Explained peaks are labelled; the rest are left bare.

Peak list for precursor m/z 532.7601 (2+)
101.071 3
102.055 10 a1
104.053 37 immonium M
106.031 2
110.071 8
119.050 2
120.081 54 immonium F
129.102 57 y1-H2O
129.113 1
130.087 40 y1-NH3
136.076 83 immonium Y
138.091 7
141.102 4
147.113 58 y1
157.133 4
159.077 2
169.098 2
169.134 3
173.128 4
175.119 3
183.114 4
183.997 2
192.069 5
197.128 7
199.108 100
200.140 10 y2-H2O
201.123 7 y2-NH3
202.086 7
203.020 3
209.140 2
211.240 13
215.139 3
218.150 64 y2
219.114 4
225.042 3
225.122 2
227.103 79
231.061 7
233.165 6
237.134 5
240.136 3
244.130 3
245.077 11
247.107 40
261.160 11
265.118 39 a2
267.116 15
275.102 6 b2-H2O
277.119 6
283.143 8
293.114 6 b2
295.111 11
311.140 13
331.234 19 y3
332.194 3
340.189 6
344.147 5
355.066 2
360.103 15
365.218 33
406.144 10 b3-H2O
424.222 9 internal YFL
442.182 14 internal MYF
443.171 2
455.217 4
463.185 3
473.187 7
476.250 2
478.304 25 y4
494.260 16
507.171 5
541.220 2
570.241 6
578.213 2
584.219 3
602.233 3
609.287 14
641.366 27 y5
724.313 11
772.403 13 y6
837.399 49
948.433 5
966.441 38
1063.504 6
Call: EYMYFLAK
Posterior probability: 99%
Modified residues: none; Chemical formula: C52H73N9O13S; Monoisotopic mass: 1063.5049 Da; Order not fixed by the main ion series: E1-Y2

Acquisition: Organism(s): Bacillus subtilis subsp. subtilis str. 168. Recorded for this sample: strain: 168. The peptides result from digestion with trypsin. Instrument = Q Exactive.